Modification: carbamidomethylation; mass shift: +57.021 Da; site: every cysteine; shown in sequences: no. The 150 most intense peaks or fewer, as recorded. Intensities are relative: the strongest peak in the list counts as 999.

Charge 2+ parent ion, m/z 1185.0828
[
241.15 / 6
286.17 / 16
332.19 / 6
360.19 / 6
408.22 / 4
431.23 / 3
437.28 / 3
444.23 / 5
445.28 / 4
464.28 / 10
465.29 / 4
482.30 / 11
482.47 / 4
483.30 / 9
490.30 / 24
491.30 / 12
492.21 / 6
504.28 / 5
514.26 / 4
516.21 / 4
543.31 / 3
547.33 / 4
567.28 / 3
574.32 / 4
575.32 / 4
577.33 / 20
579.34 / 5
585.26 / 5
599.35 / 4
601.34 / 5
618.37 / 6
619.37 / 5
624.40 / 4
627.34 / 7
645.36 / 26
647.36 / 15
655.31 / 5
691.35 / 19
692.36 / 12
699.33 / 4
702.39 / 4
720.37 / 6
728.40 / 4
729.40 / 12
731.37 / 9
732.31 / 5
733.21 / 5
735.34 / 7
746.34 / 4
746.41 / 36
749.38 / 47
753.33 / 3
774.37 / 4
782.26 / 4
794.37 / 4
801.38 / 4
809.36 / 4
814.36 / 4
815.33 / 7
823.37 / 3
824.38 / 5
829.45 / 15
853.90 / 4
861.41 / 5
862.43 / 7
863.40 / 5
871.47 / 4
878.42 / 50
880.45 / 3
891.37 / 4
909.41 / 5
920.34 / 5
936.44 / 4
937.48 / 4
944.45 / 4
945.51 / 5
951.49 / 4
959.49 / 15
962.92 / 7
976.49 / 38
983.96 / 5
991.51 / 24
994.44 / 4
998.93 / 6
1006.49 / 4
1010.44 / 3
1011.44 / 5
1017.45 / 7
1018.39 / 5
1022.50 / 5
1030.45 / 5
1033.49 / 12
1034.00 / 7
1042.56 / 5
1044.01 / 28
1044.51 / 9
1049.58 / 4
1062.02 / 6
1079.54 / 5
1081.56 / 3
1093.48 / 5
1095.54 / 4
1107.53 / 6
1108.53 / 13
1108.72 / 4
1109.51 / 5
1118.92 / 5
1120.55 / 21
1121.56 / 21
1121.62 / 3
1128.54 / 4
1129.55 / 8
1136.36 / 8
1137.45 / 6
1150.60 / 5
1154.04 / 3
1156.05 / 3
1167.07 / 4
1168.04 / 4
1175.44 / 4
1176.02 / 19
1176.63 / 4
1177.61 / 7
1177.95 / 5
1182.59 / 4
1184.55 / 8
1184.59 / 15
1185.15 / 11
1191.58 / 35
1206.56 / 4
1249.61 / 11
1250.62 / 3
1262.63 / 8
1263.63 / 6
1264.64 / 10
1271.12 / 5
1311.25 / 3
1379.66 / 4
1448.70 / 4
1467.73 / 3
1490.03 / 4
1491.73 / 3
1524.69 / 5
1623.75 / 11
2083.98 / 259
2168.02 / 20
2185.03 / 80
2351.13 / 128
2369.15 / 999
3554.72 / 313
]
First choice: IATPVYTTEMAAELEGDSPVFK
Posterior probability: 0.99
Modified residues: none
Chemical formula: C106H165N23O36S
Calculated monoisotopic mass: 2368.1508 Da
Precursor mass error: +0.1 ppm
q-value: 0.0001
Protein: Vitellogenin domain-containing protein (LOC110529382, A0A8C7PBK7)
Location: 3323-3344
Observed mass: 2368.151 Da
Fragment assignments:
286.17 b3
360.19 PVY internal
431.23 SPVF internal
464.28 b5-H2O
490.30 y4
491.30 y4 isotope
577.33 y5
627.34 b6-H2O
645.36 b6
728.40 b7-H2O
731.37 y7-H2O
746.41 b7
749.38 y7
829.45 b8-H2O
853.90 y16-H2O++
878.42 y8
976.49 b9
991.51 y9
1033.49 y19-H2O++
1034.00 y19-H2O++ isotope
1079.54 a10
1107.53 b10
1120.55 y10
1121.56 y10 isotope
1128.54 y21++
1191.58 y11
1249.61 b12
1250.62 b12 isotope
1262.63 y12
1263.63 y12 isotope
1491.73 b14
1623.75 y15
2083.98 y19
2168.02 y20-NH3
2185.03 y20
2369.15 prec

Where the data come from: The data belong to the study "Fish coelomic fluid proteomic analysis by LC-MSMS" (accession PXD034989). The proteins had been digested by trypsin. Spectra from timsTOF Pro.